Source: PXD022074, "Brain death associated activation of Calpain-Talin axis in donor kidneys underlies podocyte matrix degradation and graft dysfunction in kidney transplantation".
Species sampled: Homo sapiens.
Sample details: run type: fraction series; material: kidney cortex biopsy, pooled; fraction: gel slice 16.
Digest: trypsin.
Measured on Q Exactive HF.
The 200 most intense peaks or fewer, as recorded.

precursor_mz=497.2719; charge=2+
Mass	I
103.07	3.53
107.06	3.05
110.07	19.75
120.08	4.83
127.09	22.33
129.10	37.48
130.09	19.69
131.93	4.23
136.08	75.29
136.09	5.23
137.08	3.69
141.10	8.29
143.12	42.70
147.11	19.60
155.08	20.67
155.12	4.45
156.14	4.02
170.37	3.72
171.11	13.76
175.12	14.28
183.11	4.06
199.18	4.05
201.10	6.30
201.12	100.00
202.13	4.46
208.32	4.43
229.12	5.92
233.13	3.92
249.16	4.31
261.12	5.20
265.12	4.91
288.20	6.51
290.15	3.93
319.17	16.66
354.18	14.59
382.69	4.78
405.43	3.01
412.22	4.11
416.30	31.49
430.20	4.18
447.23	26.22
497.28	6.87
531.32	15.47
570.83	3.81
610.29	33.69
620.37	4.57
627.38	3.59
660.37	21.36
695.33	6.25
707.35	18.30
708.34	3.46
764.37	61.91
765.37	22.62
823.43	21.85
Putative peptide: GLYEDIRK (98%)
PTMs: none
Formula: C44H72N12O14
Calculated mass: 992.5291 Da
Cleavages seen: 5 of 7
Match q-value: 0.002
Order not shown by the fragments: G1-L2, I6-R7
Ion assignments:
ion	m/z
imm(Y)	136.08
a2	143.12
y1-H2O	129.10
y3	416.30
y6	823.43
y5	660.37
y1-NH3	130.09
y1	147.11
y4	531.32
b2	171.11
y6^2	412.22
imm(Y)+i	137.08